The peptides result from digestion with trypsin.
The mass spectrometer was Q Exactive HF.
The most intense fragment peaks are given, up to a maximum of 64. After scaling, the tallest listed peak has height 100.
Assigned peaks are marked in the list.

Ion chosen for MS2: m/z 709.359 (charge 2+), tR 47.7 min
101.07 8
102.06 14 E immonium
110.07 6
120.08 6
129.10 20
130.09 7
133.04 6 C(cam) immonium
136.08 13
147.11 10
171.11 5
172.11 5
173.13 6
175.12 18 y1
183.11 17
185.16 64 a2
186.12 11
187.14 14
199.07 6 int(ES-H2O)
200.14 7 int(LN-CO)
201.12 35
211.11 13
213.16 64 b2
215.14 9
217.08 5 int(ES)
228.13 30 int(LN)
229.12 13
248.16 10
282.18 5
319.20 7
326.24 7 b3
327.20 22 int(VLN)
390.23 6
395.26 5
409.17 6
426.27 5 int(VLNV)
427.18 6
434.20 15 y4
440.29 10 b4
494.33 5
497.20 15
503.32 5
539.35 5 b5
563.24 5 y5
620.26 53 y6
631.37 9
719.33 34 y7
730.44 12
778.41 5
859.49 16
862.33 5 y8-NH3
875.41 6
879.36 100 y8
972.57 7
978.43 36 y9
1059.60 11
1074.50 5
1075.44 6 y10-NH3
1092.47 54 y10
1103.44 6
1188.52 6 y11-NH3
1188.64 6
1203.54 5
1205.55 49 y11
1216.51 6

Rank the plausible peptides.
LVLNVC[Carbamidomethyl]VGESGDR
ID confidence: 99%

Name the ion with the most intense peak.
m/z 879.36 is y8: the last 8 residues (CVGESGDR), charge 1+.

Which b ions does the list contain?
b2, b3, b4 and b5.